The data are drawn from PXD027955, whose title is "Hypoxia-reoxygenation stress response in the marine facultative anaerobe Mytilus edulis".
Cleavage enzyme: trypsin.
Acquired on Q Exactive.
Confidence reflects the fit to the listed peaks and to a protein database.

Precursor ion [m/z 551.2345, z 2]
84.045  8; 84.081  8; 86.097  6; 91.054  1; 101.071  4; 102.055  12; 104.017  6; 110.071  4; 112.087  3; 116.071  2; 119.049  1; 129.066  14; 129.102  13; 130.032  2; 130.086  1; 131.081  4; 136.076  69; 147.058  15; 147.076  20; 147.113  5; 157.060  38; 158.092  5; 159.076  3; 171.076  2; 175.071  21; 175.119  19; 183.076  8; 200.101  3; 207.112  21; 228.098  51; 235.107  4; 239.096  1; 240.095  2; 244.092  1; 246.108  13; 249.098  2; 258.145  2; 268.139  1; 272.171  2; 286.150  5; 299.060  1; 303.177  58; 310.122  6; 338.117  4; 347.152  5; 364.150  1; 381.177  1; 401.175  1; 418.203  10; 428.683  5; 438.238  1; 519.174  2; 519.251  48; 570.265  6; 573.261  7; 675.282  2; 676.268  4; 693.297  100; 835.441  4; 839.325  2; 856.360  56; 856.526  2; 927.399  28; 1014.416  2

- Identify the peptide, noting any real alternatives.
  SSAYC[Propionamide]TDGAR
Posterior probability: 0.90

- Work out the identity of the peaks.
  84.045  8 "unknown"; 84.081  8 "unknown"; 86.097  6 "unknown"; 91.054  1 "unknown"; 101.071  4 "int GA-CO"; 102.055  12 "unknown"; 104.017  6 "unknown"; 110.071  4 "unknown"; 112.087  3 "imm(R-NH3)"; 116.071  2 "unknown"; 119.049  1 "unknown"; 129.066  14 "int GA"; 129.102  13 "unknown"; 130.032  2 "unknown"; 130.086  1 "unknown"; 131.081  4 "int SA-CO"; 136.076  69 "imm(Y)"; 147.058  15 "unknown"; 147.076  20 "a2+"; 147.113  5 "unknown"; 157.060  38 "b2-H2O+"; 158.092  5 "y1-NH3+"; 159.076  3 "int SA"; 171.076  2 "unknown"; 175.071  21 "b2+"; 175.119  19 "y1+"; 183.076  8 "unknown"; 200.101  3 "unknown"; 207.112  21 "int AY-CO"; 228.098  51 "b3-H2O+"; 235.107  4 "int AY"; 239.096  1 "unknown"; 240.095  2 "unknown"; 244.092  1 "int DGA"; 246.108  13 "b3+"; 249.098  2 "unknown"; 258.145  2 "unknown"; 268.139  1 "unknown"; 272.171  2 "unknown"; 286.150  5 "y3-NH3+"; 299.060  1 "unknown"; 303.177  58 "y3+"; 310.122  6 "int YC[Propionamide]-CO"; 338.117  4 "int YC[Propionamide]"; 347.152  5 "y6++"; 364.150  1 "unknown"; 381.177  1 "unknown"; 401.175  1 "y4-NH3+"; 418.203  10 "y4+"; 428.683  5 "y7++"; 438.238  1 "unknown"; 519.174  2 "unknown"; 519.251  48 "y5+"; 570.265  6 "unknown"; 573.261  7 "unknown"; 675.282  2 "y6-H2O+"; 676.268  4 "y6-NH3+"; 693.297  100 "y6+"; 835.441  4 "unknown"; 839.325  2 "unknown"; 856.360  56 "y7+"; 856.526  2 "unknown"; 927.399  28 "y8+"; 1014.416  2 "unknown"